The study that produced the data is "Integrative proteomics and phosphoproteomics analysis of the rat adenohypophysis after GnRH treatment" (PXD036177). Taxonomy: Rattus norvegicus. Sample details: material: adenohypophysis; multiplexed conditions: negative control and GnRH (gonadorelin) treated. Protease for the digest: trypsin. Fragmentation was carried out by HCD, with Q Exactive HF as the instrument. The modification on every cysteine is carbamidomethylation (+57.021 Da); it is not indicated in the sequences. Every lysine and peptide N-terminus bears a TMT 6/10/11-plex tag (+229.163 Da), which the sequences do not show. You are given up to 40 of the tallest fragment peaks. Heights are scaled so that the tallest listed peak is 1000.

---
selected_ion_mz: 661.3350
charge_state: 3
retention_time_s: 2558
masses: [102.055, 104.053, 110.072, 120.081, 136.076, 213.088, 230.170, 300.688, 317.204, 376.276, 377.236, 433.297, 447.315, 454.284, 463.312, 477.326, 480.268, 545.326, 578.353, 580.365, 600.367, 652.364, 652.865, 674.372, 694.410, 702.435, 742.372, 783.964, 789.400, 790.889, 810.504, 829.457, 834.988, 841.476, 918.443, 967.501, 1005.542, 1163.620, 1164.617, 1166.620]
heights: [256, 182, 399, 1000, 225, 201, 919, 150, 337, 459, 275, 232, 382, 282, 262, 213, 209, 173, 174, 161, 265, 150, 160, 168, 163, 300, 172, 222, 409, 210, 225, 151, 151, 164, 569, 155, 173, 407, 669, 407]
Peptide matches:
#1 AIDENNESTACFLIR	possible, 60%
Precursor neutral mass: 1980.983 Da
Annotation:
- 967.501: y(8)
- 102.055: imm E
- 120.081: imm F
- 230.170: intact tag